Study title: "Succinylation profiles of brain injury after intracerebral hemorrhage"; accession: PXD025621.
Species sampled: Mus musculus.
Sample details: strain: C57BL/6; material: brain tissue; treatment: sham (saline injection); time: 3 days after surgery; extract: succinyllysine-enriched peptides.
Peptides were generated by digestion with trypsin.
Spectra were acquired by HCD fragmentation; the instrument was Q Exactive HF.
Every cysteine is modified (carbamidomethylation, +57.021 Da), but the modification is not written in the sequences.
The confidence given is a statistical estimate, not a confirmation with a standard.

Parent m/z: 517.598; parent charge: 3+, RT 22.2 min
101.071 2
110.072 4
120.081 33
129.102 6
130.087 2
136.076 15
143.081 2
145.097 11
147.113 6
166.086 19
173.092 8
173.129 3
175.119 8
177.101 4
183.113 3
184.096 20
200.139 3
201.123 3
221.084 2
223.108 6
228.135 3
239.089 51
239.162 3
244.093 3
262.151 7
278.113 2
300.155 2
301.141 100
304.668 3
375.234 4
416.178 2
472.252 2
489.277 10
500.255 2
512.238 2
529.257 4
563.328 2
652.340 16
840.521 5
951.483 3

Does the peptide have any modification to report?
Yes, this peptide has succinylation on K8.

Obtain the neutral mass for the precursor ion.
First m/z − 1.00728, then × 3: 1549.772 Da.

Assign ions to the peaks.
175.119  y1
262.151  y2
375.234  y3
489.277  y4
652.340  y5
951.483  y7
173.092  b2
416.178  b4
529.257  b5
472.252  y4-NH3
512.238  b5-NH3
145.097  a2
136.076  imm. Y

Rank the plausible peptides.
TAENLAAK[+100.0160]YNISR
Certainty: 0.90

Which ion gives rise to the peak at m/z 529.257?
At m/z 529.257 the ion is b5, which denotes the first 5 residues (TAENL), charge 1+.

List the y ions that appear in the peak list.
y1, y2, y3, y4, y5 and y7.

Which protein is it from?
3-ketoacyl-CoA thiolase, mitochondrial (Acaa2, Q8BWT1), residues 164 to 176.